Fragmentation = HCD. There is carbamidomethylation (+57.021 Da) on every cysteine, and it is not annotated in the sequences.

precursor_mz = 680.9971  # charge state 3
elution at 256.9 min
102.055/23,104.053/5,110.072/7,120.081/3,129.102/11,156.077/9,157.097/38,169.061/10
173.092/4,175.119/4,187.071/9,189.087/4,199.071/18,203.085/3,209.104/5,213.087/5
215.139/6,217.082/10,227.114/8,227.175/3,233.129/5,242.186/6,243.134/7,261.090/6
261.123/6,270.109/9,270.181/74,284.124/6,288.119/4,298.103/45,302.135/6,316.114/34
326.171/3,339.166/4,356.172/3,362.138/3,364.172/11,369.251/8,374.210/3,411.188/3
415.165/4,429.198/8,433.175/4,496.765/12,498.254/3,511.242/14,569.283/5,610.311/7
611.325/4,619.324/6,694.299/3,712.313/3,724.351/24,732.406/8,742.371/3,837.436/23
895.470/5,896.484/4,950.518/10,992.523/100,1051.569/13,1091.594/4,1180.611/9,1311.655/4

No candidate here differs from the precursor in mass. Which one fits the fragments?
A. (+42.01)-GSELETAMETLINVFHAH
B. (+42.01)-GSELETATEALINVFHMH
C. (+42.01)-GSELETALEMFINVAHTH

Candidate A, (+42.01)-GSELETAMETLINVFHAH. b and y ions matched to peaks: 15 for A, 6 for B and 6 for C.

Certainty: almost certain
Peak assignments: immonium E = 102.055 | immonium M = 104.053 | immonium H = 110.072 | immonium F = 120.081 | y1 = 156.077 | b2-H2O = 169.061 | b2 = 187.071 | y2-H2O = 209.104 | y2 = 227.114 | ETA-H2O internal = 284.124 | a3 = 288.119 | b3-H2O = 298.103 | ETA internal = 302.135 | b3 = 316.114 | FHA internal = 356.172 | MET internal = 362.138 | y3 = 364.172 | b4-H2O = 411.188 | b4 = 429.198 | ETAM internal = 433.175 | y4 = 511.242 | y5 = 610.311 | b7-H2O = 712.313 | y6 = 724.351 | y13²⁺ = 742.371 | y7 = 837.436 | y8 = 950.518 | y9 = 1051.569 | y10 = 1180.611 | y11 = 1311.655